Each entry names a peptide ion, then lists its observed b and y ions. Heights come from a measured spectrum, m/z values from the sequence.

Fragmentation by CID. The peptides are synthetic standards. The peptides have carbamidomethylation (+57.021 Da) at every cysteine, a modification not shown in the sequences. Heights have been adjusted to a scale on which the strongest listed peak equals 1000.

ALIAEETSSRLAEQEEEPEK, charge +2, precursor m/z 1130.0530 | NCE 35
(369.250, 16) (b4);
(373.208, 298) (y3);
(498.292, 72) (b5);
(502.251, 170) (y4);
(601.283, 7) (y10++);
(621.838, 21) (b12++);
(627.335, 94) (b6);
(631.293, 127) (y5);
(686.359, 13) (b13++);
(728.383, 25) (b7);
(750.389, 25) (b14++);
(760.336, 105) (y6);
(766.365, 23) (y13++);
(815.415, 64) (b8);
(816.889, 59) (y14++);
(879.431, 38) (b16++);
(881.411, 156) (y15++);
(888.395, 207) (y7);
(902.447, 41) (b9);
(943.953, 31) (b17++);
(945.932, 245) (y16++);
(981.450, 150) (y17++);
(992.479, 47) (b18++);
(1017.437, 188) (y8);
(1037.992, 193) (y18++);
(1057.000, 120) (b19++);
(1058.548, 300) (b10);
(1088.474, 166) (y9);
(1094.534, 117) (y19++);
(1171.632, 165) (b11);
(1201.558, 136) (y10);
(1242.669, 427) (b12);
(1357.659, 68) (y11);
(1371.711, 496) (b13);
(1444.691, 75) (y12);
(1499.770, 245) (b14);
(1531.724, 96) (y13);
(1628.813, 259) (b15);
(1632.771, 293) (y14);
(1757.855, 426) (b16);
(1761.814, 105) (y15);
(1886.898, 1000) (b17);
(1890.856, 39) (y16);
(1961.893, 9) (y17);
(1983.951, 5) (b18)

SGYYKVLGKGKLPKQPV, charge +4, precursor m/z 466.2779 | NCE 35
(145.061, 51) (b2);
(215.139, 204) (y2);
(236.150, 1) (y4++);
(284.676, 264) (y5++);
(300.145, 19) (b5++);
(308.124, 77) (b3);
(332.218, 16) (y9+++);
(332.855, 6) (b9+++);
(341.218, 109) (y6++);
(343.198, 31) (y3);
(349.679, 15) (b6++);
(351.226, 52) (y10+++);
(351.862, 5) (b10+++);
(388.920, 72) (y11+++);
(394.561, 16) (b11+++);
(405.266, 7) (y7++);
(406.221, 44) (b7++);
(421.943, 97) (y12+++);
(433.777, 128) (y8++);
(434.732, 21) (b8++);
(471.187, 47) (b4);
(471.293, 47) (y4);
(497.824, 25) (y9++);
(498.779, 17) (b9++);
(507.305, 151) (b14+++);
(518.996, 1000) (y14+++);
(526.335, 259) (y10++);
(527.290, 222) (b10++);
(568.345, 497) (y5);
(582.877, 612) (y11++);
(591.338, 235) (b11++);
(592.357, 244) (y16+++);
(599.282, 44) (b5);
(632.411, 189) (y12++);
(647.880, 218) (b12++);
(681.429, 45) (y6);
(696.406, 93) (b13++);
(696.458, 93) (y13++);
(698.351, 121) (b6);
(760.453, 65) (b14++);
(777.990, 19) (y14++);
(811.435, 21) (b7);
(824.483, 23) (b15++);
(866.546, 18) (y8);
(868.456, 15) (b8);
(994.641, 1) (y9);
(996.551, 9) (b9);
(1053.573, 2) (b10);
(1294.752, 2) (b12)

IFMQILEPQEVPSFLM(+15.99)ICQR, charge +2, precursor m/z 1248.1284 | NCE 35
(392.200, 4) (b3);
(463.208, 38) (y3);
(520.259, 30) (b4);
(576.292, 23) (y4);
(633.343, 59) (b5);
(698.342, 1) (y11++);
(723.328, 44) (y5);
(746.427, 59) (b6);
(762.371, 101) (y12++);
(810.897, 20) (y13++);
(836.412, 61) (y6);
(875.419, 236) (y14++);
(875.470, 236) (b7);
(972.522, 9) (b8);
(983.480, 26) (y7);
(988.503, 11) (y16++);
(1052.532, 17) (y17++);
(1070.512, 22) (y8);
(1100.581, 22) (b9);
(1118.052, 10) (y18++);
(1167.565, 962) (y9);
(1191.586, 1) (y19++);
(1229.623, 60) (b10);
(1266.633, 110) (y10);
(1328.692, 331) (b11);
(1395.676, 51) (y11);
(1425.745, 7) (b12);
(1512.777, 9) (b13);
(1523.734, 11) (y12);
(1620.787, 1000) (y13);
(1659.845, 28) (b14);
(1749.830, 142) (y14);
(1772.929, 22) (b15);
(1862.914, 60) (y15);
(1919.965, 11) (b16);
(1975.998, 10) (y16)